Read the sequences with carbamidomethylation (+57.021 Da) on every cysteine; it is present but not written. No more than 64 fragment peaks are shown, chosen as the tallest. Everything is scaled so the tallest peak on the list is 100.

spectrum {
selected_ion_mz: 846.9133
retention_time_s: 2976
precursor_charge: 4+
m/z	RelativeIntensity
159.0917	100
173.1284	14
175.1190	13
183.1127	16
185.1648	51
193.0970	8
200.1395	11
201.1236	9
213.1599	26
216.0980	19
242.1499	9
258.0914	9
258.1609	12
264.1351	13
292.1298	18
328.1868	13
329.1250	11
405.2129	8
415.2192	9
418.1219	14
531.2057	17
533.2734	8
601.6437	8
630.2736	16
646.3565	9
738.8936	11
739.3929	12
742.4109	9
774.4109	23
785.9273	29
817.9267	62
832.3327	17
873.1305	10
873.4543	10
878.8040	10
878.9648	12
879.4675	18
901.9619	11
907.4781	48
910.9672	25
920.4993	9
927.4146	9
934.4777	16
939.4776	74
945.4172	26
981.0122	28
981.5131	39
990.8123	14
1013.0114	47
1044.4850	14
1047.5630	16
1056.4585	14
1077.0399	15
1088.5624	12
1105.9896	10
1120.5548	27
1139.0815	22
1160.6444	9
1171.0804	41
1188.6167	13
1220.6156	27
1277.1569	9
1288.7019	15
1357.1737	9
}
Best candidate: LVDSPCCIVTSQFGWSANMERIM[+15.9949]KAQALR
Est. probability: 65%
Runners-up: LVDSPCCIVTSQFGWSANM[+15.9949]ERIMKAQALR (confidence 30%)
Organism: Drosophila melanogaster; Neutral mass: 3383.624 Da
Assigned peaks for the leading candidate:
  175.1190 y1
  738.8936 y12++
  774.4109 y13++
  817.9267 y14++
  910.9672 y15++
  939.4776 y16++
  1013.0114 y17++
  1077.0399 y18++
  1120.5548 y19++
  1171.0804 y20++
  1220.6156 y21++
  1277.1569 y22++
  1357.1737 y23++
  990.8123 y25+++
  213.1599 b2
  328.1868 b3
  415.2192 b4
  832.3327 b7
  945.4172 b8
  1044.4850 b9
  742.4109 y13-CH4SO++
  785.9273 y14-CH4SO++
  878.9648 y15-CH4SO++
  901.9619 y15-H2O++
  907.4781 y16-CH4SO++
  981.0122 y17-CH4SO++
  1088.5624 y19-CH4SO++
  1139.0815 y20-CH4SO++
  1188.6167 y21-CH4SO++
  927.4146 b8-H2O
  185.1648 a2
  173.1284 internal VT-CO
  183.1127 internal VT-H2O
  200.1395 internal KA
  201.1236 internal VT
  216.0980 internal SQ
  258.0914 internal PC
  418.1219 internal PCC
  531.2057 internal PCCI
  630.2736 internal PCCIV
  159.0917 imm(W)
  739.3929 y12++ 13C
  879.4675 y15-CH4SO++ 13C
  981.5131 y17-CH4SO++ 13C

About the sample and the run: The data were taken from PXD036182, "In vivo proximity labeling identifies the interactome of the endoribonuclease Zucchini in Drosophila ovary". Species of origin: Drosophila melanogaster. Conditions of this sample: material: ovary; genotype: transgenic Zucchini-TurboID; treatment: bait: Zucchini-TurboID; extract: streptavidin-enriched biotinylated peptides. Peptides were generated by digestion with trypsin. Instrument: Orbitrap Eclipse, HCD.